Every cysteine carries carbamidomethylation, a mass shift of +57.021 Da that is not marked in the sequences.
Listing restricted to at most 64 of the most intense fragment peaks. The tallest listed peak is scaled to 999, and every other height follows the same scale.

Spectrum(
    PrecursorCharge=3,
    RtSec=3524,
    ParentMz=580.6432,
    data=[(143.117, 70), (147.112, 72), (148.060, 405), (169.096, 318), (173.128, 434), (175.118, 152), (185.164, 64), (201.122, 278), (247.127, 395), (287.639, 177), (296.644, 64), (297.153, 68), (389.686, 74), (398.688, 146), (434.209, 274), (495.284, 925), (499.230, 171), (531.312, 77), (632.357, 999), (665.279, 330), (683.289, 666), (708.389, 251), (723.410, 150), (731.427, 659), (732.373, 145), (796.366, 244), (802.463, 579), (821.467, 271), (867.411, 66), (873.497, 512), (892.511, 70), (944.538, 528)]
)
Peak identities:
| m/z | ion |
|---|---|
| 147.112 | y1 |
| 201.122 | y2-NH3 |
| 389.686 | b8-H2O++ |
| 398.688 | b8++ |
| 434.209 | b9++ |
| 531.312 | y5 |
| 632.357 | y6 |
| 665.279 | b7-H2O |
| 683.289 | b7 |
| 731.427 | y7 |
| 796.366 | b8 |
| 802.463 | y8 |
| 867.411 | b9 |
| 873.497 | y9 |
| 944.538 | y10 |
Leading candidate: VHGAGCTLAAAVTAELAK
Assignment confidence: fairly high, 90%
Modified residues: only the fixed ones
Intensity explained: 57%
Measured neutral mass: 1738.908 Da

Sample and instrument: Protein digestion was performed with trypsin. The spectra were recorded on Q Exactive.